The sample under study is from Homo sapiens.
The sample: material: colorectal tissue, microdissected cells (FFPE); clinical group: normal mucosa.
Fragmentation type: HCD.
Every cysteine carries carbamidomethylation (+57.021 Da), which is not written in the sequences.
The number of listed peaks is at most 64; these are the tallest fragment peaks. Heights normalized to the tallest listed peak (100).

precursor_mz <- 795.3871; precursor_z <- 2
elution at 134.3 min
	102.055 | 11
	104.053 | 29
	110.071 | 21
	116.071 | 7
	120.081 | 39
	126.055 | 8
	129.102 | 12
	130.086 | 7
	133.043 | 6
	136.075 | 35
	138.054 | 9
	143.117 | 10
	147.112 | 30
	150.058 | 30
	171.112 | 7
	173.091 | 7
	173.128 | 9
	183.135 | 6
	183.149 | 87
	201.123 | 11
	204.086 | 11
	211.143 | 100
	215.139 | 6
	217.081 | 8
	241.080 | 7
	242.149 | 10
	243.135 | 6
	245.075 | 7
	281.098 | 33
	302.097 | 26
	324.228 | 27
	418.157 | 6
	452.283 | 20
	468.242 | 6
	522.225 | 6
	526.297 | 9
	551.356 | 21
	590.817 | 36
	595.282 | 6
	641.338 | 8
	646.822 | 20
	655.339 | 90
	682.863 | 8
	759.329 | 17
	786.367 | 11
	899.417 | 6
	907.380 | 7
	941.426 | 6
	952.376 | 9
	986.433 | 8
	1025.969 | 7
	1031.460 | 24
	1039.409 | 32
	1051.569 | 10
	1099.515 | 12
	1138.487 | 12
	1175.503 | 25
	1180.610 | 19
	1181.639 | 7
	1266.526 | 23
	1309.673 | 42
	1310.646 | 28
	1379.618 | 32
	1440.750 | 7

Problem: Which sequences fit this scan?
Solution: PLLQVSRQEEEMM, 0.99

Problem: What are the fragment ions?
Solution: 102.055 is imm(E), 104.053 is imm(M), 150.058 is y1, 183.149 is a2, 211.143 is b2, 242.149 is internal LQ, 281.098 is y2, 324.228 is b3, 452.283 is b4, 526.297 is b9^2, 551.356 is b5, 590.817 is b10^2, 646.822 is b11-NH3^2, 655.339 is b11^2, 786.367 is parent-H2O^2, 952.376 is y7, 1039.409 is y8, 1051.569 is b9, 1138.487 is y9, 1180.610 is b10, 1266.526 is y10, 1309.673 is b11, 1379.618 is y11

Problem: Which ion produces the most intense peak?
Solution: The annotation at m/z 211.143 is b2, which stands for the first 2 residues (PL), charge 1+.

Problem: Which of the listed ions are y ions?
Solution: y1, y2, y7, y8, y9, y10 and y11.